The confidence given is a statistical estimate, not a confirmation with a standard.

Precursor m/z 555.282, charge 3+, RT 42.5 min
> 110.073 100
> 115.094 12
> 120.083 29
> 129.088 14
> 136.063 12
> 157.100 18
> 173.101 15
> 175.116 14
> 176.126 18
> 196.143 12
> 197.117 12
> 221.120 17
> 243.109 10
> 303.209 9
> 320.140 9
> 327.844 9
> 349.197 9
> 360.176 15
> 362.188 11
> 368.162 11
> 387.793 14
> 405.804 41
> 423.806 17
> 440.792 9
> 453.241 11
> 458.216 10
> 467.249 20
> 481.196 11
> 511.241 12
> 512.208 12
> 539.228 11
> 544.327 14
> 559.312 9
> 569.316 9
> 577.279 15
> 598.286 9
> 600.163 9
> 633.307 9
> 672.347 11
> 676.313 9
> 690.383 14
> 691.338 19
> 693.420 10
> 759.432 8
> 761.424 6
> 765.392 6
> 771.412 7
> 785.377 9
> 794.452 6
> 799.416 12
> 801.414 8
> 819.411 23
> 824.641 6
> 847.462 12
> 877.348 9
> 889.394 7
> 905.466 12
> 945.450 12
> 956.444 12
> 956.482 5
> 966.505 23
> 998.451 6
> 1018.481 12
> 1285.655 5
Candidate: QLHSLEHELSLSDR [0.90]
Formula: C70H114N22O25
Intensity explained: 25%
Measured neutral mass: 1662.824 Da
Ions assigned: imm H = 110.073, y7 = 819.411, b6-NH3 = 691.338, y1 = 175.116, y6 = 690.383, b8-H2O = 956.444, b3-NH3 = 362.188, y7-H2O = 801.414, y8 = 956.482, y11 = 1285.655

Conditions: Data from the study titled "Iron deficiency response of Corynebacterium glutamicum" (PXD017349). The analysed material came from Corynebacterium glutamicum ATCC 13032. Recorded for this sample: strain: ATCC 13032; genotype: wild type; material: cells; medium: glucose minimal medium; time: late exponential phase; treatment: regular iron; dose: 36 µM iron. Proteolysis: trypsin. MS used: TripleTOF 6600.